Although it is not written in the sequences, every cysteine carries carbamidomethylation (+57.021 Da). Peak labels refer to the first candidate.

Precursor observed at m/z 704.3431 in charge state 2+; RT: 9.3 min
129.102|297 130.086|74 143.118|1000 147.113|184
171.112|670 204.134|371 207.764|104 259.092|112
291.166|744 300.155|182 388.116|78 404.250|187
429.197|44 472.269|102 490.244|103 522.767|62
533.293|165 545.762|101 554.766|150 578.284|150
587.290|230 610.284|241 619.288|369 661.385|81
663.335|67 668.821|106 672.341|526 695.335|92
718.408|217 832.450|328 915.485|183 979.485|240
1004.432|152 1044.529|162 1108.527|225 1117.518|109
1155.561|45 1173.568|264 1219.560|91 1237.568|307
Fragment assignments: 129.102 y1-H2O, 130.086 y1-NH3, 143.118 a2, 147.113 y1, 171.112 b2, 204.134 y2, 259.092 EE internal, 291.166 y3, 300.155 b3, 404.250 y4, 429.197 b4, 490.244 y9^2, 522.767 y10-CH4SO^2, 533.293 y5, 545.762 y10-H2O^2, 554.766 y10^2, 587.290 y11-CH4SO^2, 610.284 y11-H2O^2, 619.288 y11^2, 661.385 y6, 668.821 y12^2, 672.341 p-CH4SO^2, 695.335 p-H2O^2, 718.408 y7, 832.450 y8, 915.485 y9-CH4SO, 979.485 y9, 1004.432 b9, 1044.529 y10-CH4SO, 1108.527 y10, 1117.518 b10, 1173.568 y11-CH4SO, 1219.560 y11-H2O, 1237.568 y11
Best hit: AVEEM[Oxidation]NGKEISGK
Estimated probability: 99%
Chemical formula: C57H98N16O23S
Monoisotopic mass: 1406.6711 Da
Intensity explained: 94%
From protein: Polyadenylate-binding protein 4 (PABPC4, Q13310)
Order not shown by the fragments: none

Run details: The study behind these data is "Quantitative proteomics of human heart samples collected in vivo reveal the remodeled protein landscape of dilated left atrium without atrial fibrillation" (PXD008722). The sample is from Homo sapiens. The proteins were cleaved with trypsin. The measurements used Q Exactive as the mass spectrometer and HCD for fragmentation.